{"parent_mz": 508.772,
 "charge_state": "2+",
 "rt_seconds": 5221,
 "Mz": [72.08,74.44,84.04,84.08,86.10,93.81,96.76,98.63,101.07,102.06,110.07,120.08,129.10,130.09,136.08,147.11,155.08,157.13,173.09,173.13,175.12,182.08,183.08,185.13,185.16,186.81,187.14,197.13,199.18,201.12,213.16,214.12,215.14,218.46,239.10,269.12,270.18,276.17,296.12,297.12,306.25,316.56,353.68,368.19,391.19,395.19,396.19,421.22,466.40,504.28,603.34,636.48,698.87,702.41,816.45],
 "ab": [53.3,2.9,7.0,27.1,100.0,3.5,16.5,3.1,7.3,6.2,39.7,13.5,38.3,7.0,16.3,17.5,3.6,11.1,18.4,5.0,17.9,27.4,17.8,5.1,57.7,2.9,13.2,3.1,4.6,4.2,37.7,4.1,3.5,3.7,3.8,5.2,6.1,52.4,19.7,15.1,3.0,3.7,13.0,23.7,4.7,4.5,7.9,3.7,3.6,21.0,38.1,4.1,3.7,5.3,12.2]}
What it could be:
1. EAGGVVIDTR | 0.99
Modified residues: none; Monoisotopic mass: 1015.5298 Da; From protein: Inositol-1-monophosphatase (TRIADDRAFT_52515, B3RIZ8); Residues: 231-240; Measured neutral mass: 1015.529 Da; Order not shown by the fragments: E1-A2
Ions assigned:
72.08	immonium V
84.04	immonium E-H2O
86.10	immonium L/I
102.06	a1
173.09	a2
175.12	y1
183.08	b2-H2O
185.16	int VI-CO
213.16	int VI
214.12	int GGV
276.17	y2
297.12	b4-H2O
391.19	y3
396.19	b5-H2O
504.28	y4
603.34	y5
702.41	y6
816.45	y8

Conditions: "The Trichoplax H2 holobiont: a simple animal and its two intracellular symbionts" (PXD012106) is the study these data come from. The sample was taken from Trichoplax sp. H2. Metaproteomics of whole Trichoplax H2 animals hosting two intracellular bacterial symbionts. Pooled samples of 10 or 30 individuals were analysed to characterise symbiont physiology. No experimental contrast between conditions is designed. Experimental condition: material: whole animals. Digestion was done with trypsin. Peptides were fragmented with HCD and the spectra were recorded on Q Exactive.